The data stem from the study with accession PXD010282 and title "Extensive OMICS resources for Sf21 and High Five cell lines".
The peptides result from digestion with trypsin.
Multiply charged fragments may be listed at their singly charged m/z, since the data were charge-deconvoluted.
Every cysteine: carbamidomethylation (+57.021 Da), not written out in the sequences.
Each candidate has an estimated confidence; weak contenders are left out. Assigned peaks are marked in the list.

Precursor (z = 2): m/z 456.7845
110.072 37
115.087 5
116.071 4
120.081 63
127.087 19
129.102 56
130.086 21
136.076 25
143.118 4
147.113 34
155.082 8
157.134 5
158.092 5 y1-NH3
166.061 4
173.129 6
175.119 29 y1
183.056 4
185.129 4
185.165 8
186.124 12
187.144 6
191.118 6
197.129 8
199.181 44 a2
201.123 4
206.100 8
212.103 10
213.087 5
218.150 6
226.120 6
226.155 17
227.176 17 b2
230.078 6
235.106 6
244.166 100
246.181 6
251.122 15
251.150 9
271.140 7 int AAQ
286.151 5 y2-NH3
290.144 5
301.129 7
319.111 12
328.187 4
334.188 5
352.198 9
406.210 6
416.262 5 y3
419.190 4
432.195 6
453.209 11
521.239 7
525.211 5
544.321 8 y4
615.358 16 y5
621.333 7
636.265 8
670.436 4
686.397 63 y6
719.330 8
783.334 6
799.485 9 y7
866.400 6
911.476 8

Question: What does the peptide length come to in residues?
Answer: 8 residues.

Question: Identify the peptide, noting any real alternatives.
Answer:
  LLAAQIQR | 99%